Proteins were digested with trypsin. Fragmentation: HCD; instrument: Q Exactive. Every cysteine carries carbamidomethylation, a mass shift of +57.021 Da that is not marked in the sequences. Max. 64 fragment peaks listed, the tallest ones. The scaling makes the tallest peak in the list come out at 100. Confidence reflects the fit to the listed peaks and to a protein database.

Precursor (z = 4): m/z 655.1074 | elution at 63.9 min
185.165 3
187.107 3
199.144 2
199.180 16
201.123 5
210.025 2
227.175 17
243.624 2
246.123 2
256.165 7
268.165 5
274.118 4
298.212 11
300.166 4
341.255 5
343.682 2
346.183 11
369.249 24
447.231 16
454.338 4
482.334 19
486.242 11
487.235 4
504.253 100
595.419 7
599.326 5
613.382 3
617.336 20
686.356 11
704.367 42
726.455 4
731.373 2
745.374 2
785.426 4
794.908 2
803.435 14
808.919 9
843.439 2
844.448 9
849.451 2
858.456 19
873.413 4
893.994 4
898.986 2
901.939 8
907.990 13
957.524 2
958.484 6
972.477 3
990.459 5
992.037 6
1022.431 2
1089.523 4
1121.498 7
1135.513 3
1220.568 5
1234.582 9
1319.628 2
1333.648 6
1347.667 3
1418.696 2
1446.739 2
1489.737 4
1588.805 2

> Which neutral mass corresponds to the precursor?
2616.400 Da, i.e. (m/z − 1.00728) × 4.

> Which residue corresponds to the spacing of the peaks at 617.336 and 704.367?
For a gap of 87.031, the match is serine (S), with residue mass 87.032.

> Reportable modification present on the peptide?
No, none.

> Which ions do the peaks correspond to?
- y3 +GNR, 346.183
- y4 +T, 447.231
- y5 +G, 504.253
- y6 +L, 617.336
- y7 +S, 704.367
- y8 +V, 803.435
- b2 +IL, 227.175
- b3 +A, 298.212
- b4 +A, 369.249
- b5 +I, 482.334
- b6 +I, 595.419
- b7 +M, 726.455
- b15++, 808.919
- b16++ +V, 858.456
- b17++ +V, 907.990
- b18++ +V, 957.524
- y5-H2O, 486.242
- y5-H2O++, 243.624
- y6-H2O, 599.326
- y6-H2O++, 300.166
- y7-H2O, 686.356
- y7-H2O++, 343.682
- y8-H2O, 785.426
- b16-H2O++, 849.451
- b17-H2O++, 898.986
- b19-H2O++, 992.037
- a2, 199.180
- a4, 341.255
- a5, 454.338
- int. VS, 187.107
- int. VV, 199.144
- int. SL, 201.123
- int. LAA, 256.165

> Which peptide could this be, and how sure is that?
ILAAIIMKKDSEDMGVVVSLGTGNR
How sure: confident, 99%
Alternative assignments: none

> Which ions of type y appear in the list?
y3, y4, y5, y6, y7 and y8.

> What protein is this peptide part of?
Double-stranded RNA-specific adenosine deaminase (ADAR, P55265), residues 868 to 892.

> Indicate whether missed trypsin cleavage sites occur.
Count: 2. Location: after K8 and K9.

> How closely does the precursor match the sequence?
Against the calculated m/z of 655.1067, the error is +1.0 ppm.